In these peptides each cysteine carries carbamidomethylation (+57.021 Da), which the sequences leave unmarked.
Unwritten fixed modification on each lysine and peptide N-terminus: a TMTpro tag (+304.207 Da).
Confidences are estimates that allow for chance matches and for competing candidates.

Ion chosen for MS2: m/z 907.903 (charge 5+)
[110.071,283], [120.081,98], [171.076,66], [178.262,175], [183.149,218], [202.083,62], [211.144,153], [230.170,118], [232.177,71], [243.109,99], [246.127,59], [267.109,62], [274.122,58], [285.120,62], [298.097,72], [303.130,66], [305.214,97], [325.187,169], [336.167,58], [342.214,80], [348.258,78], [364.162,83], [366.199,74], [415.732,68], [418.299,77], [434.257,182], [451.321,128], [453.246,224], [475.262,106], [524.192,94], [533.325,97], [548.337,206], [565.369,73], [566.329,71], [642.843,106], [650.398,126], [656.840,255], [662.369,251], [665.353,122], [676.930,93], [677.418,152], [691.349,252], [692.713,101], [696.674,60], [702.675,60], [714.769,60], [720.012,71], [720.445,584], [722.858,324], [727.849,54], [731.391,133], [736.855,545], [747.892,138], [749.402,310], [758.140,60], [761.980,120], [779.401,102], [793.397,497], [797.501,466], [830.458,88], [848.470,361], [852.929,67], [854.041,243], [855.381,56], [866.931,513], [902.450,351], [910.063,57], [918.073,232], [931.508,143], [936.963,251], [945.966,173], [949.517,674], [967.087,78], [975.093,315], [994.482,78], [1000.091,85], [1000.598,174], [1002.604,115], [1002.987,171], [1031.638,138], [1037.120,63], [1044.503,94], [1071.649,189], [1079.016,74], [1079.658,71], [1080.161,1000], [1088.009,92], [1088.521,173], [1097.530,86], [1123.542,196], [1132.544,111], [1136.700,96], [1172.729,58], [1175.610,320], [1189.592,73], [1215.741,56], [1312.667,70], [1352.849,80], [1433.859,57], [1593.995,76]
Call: EVESVTPEHCIFASNTSALPINQIAAVSKRPEK
Reliability: firm
Calculated mass: 4534.4675 Da
Intensity explained: 76%
Bonds covered: 26 of 32
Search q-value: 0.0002
Protein: Trifunctional enzyme subunit alpha, mitochondrial (Hadha, Q8BMS1)
Location: 461-493
Organism: Mus musculus
Stretches of unproven order: P7-E8, S17-A18, A26-V27, S28-R30, P31-E32
Peak identities: 110.071 immonium H, 120.081 immonium F, 183.149 internal-LP-CO, 202.083 internal-SN, 211.144 internal-LP, 243.109 internal-NQ, 246.127 internal-CI-CO, 267.109 internal-EH, 274.122 internal-CI, 285.120 internal-SNT-H2O, 298.097 internal-HC, 303.130 internal-SNT, 305.214 cleaved tag, 325.187 internal-PIN, 364.162 internal-PEH, 434.257 b1, 451.321 y1, 453.246 internal-PINQ, 524.192 internal-PEHC, 533.325 b2, 566.329 internal-PINQI, 650.398 y12 3+, 656.840 b9 2+, 662.369 b3, 676.930 y6 2+, 677.418 y3, 720.445 y14 3+, 727.849 b10-H2O 2+, 731.391 b4-H2O, 736.855 b10 2+, 749.402 b4, 758.140 y15 3+, 761.980 y8 2+, 793.397 b11 2+, 797.501 y9 2+, 830.458 b5-H2O, 848.470 b5, 854.041 y10 2+, 866.931 b12 2+, 902.450 b13 2+, 918.073 y11 2+, 931.508 b6-H2O, 936.963 b14-H2O 2+, 945.966 b14 2+, 949.517 b6, 975.093 y12 2+, 994.482 b15-NH3 2+, 1002.987 b15 2+, 1031.638 y13 2+, 1044.503 b16-H2O 2+, 1071.649 y14-NH3 2+, 1080.161 y14 2+, 1088.521 b17-NH3 2+, 1123.542 b18-H2O 2+, 1132.544 b18 2+, 1136.700 y15 2+, 1175.610 b8, 1215.741 y17 2+, 1312.667 b9, 1352.849 y6, 1593.995 y9

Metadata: This one is from Mus musculus. Conditions of this sample: material: heart. Digestion: trypsin. Instrument used: Orbitrap Fusion Lumos. Fragmentation used: HCD.